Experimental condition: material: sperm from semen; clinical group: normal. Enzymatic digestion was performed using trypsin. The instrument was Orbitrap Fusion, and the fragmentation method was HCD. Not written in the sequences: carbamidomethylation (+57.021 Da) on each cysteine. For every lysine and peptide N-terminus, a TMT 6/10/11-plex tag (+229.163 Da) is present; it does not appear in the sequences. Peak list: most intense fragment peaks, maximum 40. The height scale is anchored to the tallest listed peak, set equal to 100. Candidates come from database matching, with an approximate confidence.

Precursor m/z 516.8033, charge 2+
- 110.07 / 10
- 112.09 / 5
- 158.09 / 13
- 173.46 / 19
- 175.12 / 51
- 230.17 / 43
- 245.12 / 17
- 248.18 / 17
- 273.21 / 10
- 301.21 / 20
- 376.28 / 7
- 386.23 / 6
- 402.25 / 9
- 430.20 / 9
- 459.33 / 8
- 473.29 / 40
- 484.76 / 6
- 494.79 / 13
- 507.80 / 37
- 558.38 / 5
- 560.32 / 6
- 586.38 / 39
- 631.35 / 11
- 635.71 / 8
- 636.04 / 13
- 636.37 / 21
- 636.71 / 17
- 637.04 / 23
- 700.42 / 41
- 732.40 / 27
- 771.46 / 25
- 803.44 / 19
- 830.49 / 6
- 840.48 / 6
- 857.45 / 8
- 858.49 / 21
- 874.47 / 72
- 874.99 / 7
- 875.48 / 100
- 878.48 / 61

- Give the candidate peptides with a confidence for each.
  ATAINASR - 99%

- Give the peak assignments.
  112.09 [immonium R-NH3], 158.09 [y1-NH3], 175.12 [y1], 230.17 [cleaved tag], 245.12 [y2-NH3], 273.21 [a1], 301.21 [b1], 402.25 [b2], 430.20 [y4-NH3], 473.29 [b3], 507.80 [precursor-H2O 2+], 558.38 [a4], 560.32 [y5], 586.38 [b4], 631.35 [y6], 700.42 [b5], 732.40 [y7], 771.46 [b6], 830.49 [a7], 840.48 [b7-H2O], 858.49 [b7]

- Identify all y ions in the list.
  y1, y5, y6 and y7.